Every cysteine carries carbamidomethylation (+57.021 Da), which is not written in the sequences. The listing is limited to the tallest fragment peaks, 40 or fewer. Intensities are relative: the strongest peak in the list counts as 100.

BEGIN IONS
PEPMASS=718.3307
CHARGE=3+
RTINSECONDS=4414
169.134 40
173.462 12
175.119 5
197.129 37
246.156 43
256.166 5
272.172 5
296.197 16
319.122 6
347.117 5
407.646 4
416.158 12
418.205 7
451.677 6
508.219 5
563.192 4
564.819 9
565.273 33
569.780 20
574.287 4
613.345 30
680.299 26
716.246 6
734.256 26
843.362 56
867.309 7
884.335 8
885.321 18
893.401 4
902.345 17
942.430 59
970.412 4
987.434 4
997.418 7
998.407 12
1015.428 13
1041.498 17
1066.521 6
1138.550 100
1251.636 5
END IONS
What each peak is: {"y10+": 1138.550, "y8+": 942.430, "y7+": 843.362, "y2+": 246.156, "PV-CO internal": 169.134, "PV internal": 197.129, "y5+": 565.273, "b6+": 734.256, "y6+": 680.299, "y10++": 569.780, "b8-NH3+": 885.321, "b8+": 902.345, "y9+": 1041.498, "PVV internal": 296.197, "b9+": 1015.428, "b9-NH3+": 998.407, "b8-H2O+": 884.335, "y4+": 418.205, "b9-H2O+": 997.418, "a2+": 319.122, "b6-H2O+": 716.246, "b2+": 347.117, "y1+": 175.119, "y11+": 1251.636, "PVVYD internal": 574.287, "b4+": 563.192, "a9+": 987.434}
Candidate peptides:
- CWTDNGPALPVVYDFGDAR - 0.99
Mods: only the fixed ones | Formula: C96H137N25O30S | Calculated monoisotopic mass: 2151.9684 Da | Precursor error: +0.9 ppm | Bonds covered: 13 of 18 | Measured neutral mass: 2151.970 Da

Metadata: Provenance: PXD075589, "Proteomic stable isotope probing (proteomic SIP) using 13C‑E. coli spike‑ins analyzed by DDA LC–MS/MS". Sample details: organism: mouse gut microbiome with Escherichia coli spike-in; material: feces peptides spiked with E. coli peptides; treatment: 13C-labeled E. coli peptide spike-in; dose: 2 atom% 13C. Digested with trypsin. For these measurements the instrument was Orbitrap Fusion and fragmentation was done by HCD.